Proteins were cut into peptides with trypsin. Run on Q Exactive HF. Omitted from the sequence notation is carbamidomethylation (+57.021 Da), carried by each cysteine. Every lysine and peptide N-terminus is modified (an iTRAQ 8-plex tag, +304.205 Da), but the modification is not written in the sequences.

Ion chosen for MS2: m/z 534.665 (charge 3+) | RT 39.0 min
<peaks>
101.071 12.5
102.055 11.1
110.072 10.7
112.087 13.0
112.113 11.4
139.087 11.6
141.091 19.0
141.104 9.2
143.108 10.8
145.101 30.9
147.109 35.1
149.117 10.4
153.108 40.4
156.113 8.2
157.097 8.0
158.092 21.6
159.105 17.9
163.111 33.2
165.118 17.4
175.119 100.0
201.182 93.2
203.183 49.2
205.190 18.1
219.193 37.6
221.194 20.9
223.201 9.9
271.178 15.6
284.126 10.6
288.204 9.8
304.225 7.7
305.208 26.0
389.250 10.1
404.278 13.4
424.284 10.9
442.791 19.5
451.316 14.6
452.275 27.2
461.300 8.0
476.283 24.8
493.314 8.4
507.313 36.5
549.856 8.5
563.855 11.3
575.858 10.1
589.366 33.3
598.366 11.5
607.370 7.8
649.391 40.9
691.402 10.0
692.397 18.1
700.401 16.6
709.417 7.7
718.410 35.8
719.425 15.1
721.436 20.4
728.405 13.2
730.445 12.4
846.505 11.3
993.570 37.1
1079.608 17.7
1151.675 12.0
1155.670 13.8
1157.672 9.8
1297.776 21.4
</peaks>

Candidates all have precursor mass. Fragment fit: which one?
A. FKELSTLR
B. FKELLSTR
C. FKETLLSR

(A)
A count of matched b and y ions gives 12 for A, 9 for B and 7 for C.

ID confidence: 99%
Matched peaks: 102.055: imm(E), 112.087: imm(R-NH3), 158.092: y1-NH3, 175.119: y1, 271.178: y2-NH3, 288.204: y2, 389.250: y3, 424.284: a1, 442.791: b2++, 452.275: b1, 476.283: y4, 507.313: b3++, 563.855: b4++, 575.858: y7++, 589.366: y5, 598.366: b5-H2O++, 607.370: b5++, 649.391: b6-NH3++, 700.401: y6-H2O, 718.410: y6, 1297.776: b6-NH3